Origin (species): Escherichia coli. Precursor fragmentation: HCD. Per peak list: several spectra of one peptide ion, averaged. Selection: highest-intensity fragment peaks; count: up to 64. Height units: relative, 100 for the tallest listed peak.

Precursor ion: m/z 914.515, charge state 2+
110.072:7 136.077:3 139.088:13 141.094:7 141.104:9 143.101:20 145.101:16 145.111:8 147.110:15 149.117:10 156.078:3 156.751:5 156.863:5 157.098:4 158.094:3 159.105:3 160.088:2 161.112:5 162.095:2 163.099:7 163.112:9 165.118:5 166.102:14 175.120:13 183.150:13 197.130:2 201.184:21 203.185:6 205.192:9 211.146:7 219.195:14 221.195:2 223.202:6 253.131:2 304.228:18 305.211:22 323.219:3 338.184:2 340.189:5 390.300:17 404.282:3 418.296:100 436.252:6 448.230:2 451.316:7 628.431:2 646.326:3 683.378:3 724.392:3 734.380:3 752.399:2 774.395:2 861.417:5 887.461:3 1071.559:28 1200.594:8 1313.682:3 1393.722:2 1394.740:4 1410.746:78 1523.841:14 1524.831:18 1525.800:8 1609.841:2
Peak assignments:
* 418.296 = b(1)
* 1410.746 = y(13)
* 1071.559 = y(10)
* 305.211 = tag ion
* 390.300 = a(1)
* 175.120 = y(1)
* 183.150 = int. PI-CO
* 1200.594 = y(11)
* 211.146 = int. PI
* 861.417 = y(8)
* 340.189 = int. PIE
* 646.326 = y(6)
* 1313.682 = y(12)
* 158.094 = y(1)-NH3
* 774.395 = y(7)
* 1393.722 = y(13)-NH3
* 628.431 = b(3)
Peptide: (+304.21)-LPIEPISQASANQR
Probability correct: 99%
Modified residues: an iTRAQ 8-plex tag on the N-terminus
Intensity explained: 48%
Bond coverage: 8 of 13
Taxon: Escherichia coli